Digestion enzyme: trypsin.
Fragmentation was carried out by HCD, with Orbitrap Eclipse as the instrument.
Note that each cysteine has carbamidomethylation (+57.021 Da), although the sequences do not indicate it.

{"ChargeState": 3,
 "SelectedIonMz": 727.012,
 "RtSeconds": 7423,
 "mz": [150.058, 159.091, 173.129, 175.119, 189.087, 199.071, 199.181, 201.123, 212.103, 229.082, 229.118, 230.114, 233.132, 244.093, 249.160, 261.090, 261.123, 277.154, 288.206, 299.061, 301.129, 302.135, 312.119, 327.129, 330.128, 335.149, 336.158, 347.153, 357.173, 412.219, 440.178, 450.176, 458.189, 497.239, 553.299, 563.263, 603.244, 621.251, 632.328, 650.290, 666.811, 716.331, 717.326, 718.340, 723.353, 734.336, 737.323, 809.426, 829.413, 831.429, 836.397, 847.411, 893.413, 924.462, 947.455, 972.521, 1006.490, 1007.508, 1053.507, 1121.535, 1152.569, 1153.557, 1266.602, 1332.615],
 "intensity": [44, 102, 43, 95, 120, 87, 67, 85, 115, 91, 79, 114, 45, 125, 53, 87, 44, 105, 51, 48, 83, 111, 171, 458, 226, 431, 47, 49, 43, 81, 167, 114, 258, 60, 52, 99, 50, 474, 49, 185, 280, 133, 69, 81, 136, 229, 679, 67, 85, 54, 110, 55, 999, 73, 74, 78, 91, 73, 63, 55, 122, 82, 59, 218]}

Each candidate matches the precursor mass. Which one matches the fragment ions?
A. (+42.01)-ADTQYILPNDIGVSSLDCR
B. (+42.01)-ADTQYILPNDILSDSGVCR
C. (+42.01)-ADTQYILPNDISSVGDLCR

Candidate A. The b and y ions that match come to 19 for A, 15 for B and 15 for C.

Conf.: secure, 99%
Labelled peaks: y8 = 893.41; y6 = 737.32; b5 = 621.25; internal PND = 327.13; y2 = 335.15; y12++ = 666.81; b4 = 458.19; b6 = 734.34; b3 = 330.13; y12 = 1332.62; y5 = 650.29; b3-H2O = 312.12; b4-H2O = 440.18; y13++ = 723.35; b6-H2O = 716.33; internal PN = 212.10; y3 = 450.18; internal TQ = 230.11; a3 = 302.14; y7 = 836.40; internal YI = 277.15; y4 = 563.26; y1 = 175.12; b2 = 229.08; y9 = 1006.49; b7-H2O = 829.41; internal SL = 201.12; internal DI = 229.12; b7 = 847.41; y10 = 1121.54; internal YI-CO = 249.16; b5-H2O = 603.24; internal SL-CO = 173.13